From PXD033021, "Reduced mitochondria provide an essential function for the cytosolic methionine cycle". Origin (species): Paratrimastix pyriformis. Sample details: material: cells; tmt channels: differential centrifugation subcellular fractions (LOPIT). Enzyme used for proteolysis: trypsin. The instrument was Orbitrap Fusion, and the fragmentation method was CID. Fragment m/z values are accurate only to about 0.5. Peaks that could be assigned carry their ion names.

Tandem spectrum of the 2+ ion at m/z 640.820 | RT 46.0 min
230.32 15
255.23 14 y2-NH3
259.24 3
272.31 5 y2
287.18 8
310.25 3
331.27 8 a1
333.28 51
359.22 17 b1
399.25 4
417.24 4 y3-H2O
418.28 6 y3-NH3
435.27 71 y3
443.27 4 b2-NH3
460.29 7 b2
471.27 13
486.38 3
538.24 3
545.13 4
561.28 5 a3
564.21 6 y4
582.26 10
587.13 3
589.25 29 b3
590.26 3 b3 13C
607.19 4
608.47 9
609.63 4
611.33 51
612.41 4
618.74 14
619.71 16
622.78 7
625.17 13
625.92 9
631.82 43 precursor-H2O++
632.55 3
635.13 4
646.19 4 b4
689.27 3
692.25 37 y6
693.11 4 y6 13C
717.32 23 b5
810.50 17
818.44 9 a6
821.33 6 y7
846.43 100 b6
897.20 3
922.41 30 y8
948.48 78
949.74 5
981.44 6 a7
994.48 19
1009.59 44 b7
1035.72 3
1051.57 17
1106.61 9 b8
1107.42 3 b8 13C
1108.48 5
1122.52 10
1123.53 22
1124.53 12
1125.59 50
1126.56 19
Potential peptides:
#1 [TMT6plex]-ETEGAEYPR - confident, 99%
Modified residues: a TMT 6/10/11-plex tag on the N-terminus; Calculated mass: 1279.6247 Da; Explained intensity: 49%; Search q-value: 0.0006; Protein match: Uncharacterized protein (PAPYR_3244, A0ABQ8UN42); Protein positions: 126-134; Neutral mass: 1279.625 Da; Stretches of unproven order: none